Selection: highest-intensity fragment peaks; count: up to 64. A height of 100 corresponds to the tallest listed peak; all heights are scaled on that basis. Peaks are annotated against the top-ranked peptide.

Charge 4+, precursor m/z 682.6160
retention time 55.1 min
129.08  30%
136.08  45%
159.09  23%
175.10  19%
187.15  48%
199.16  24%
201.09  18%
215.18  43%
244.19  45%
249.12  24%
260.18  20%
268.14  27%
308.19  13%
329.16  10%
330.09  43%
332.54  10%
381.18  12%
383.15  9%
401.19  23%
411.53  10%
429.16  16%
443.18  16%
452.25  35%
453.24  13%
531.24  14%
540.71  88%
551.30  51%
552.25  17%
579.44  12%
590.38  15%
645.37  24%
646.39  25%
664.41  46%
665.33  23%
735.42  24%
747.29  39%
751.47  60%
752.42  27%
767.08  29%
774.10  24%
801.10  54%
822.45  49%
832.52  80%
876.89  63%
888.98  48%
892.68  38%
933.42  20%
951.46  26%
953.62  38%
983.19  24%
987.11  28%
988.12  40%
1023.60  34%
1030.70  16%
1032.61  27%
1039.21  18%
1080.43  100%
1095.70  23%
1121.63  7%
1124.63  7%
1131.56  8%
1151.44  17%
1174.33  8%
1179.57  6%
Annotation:
244.19 → y2 +PK
381.18 → y3 +H
452.25 → y4 +A
551.30 → y5 +V
664.41 → y6 +L
735.42 → y7 +A
822.45 → y8 +S
951.46 → y9 +E
987.11 → y19^2+
767.08 → y22^3+ +LNV
876.89 → y25^3+ +DDV
215.18 → b2 +VD
330.09 → b3 +D
429.16 → b4 +V
832.52 → b16^2+
888.98 → b17^2+ +I
953.62 → b18^2+ +E
1032.61 → b20^2+ +SA
1174.33 → b23^2+ +LVA
129.08 → y1-H2O
646.39 → y6-H2O
933.42 → y9-H2O
988.12 → b19-H2O^2+
1023.60 → b20-H2O^2+
187.15 → a2
401.19 → a4
453.24 → y4 iso1
552.25 → y5 iso1
665.33 → y6 iso1
Candidate peptides:
#1 VDDVLNVSGHRLGTAEIESALVAHPK: 99%
Modified residues: none
Elemental formula: C118H195N35O39
Monoisotopic mass: 2726.4351 Da
Precursor mass error: -0.1 ppm
Explained intensity: 53%
Backbone bonds with an ion: 14 of 25
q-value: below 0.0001
Order not shown by the fragments: L5-V7, S8-E16, P25-K26

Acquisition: Protein cleavage by trypsin. The fragmentation method was HCD, and the measurements were made on Orbitrap Fusion. Low-resolution MS/MS; allow 0.5 m/z on fragment masses.